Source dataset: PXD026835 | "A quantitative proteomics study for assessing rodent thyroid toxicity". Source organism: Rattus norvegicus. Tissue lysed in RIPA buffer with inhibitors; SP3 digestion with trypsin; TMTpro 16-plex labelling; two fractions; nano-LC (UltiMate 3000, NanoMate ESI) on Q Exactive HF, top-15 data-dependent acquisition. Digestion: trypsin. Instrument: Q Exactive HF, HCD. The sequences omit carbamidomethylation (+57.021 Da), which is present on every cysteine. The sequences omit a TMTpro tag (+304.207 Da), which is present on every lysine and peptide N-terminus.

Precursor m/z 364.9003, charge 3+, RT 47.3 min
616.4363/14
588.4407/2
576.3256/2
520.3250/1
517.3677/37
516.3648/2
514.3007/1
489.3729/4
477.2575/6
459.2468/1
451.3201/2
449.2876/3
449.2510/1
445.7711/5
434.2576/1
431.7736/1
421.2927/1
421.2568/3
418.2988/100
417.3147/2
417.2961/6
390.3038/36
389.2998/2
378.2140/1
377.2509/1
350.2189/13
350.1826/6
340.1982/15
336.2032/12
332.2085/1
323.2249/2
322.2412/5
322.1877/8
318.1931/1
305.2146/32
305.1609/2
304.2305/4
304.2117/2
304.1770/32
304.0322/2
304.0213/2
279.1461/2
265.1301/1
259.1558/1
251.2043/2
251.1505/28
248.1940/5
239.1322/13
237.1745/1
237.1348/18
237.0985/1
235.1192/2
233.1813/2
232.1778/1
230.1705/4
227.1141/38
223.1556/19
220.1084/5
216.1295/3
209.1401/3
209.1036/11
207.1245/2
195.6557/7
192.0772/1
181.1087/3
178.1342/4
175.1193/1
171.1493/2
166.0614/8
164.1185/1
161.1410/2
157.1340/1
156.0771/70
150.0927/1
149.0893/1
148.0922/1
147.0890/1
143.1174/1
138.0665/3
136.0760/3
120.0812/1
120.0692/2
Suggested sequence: IVVHLAH
Estimated confidence: 99%
PTMs: only the fixed ones
Elemental formula: C45[13C]7H86N12[15N]2O11
Calculated mass: 1091.6776 Da
Mass error: +1.3 ppm
Bonds covered: 6 of 6
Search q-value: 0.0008
From protein: Acetyl-CoA acetyltransferase, mitochondrial (Acat1, P17764)
Protein's organism: Rattus norvegicus
Measured neutral mass: 1091.679 Da
Order not fixed by the main ion series: none
Fragment matches:
156.0771: y1
227.1141: y2
340.1982: y3
477.2575: y4
239.1322: y4(2+)
576.3256: y5
418.2988: b1
517.3677: b2
616.4363: b3
377.2509: b4(2+)
138.0665: y1-18
209.1036: y2-18
322.1877: y3-18
459.2468: y4-18
390.3038: a1
489.3729: a2
588.4407: a3
209.1401: int. VH-28
223.1556: int. HL-28
237.1348: int. VH
251.1505: int. HL
336.2032: int. VVH
350.2189: int. VHL
421.2568: int. VHLA
449.2876: int. VVHL
305.2146: cleaved tag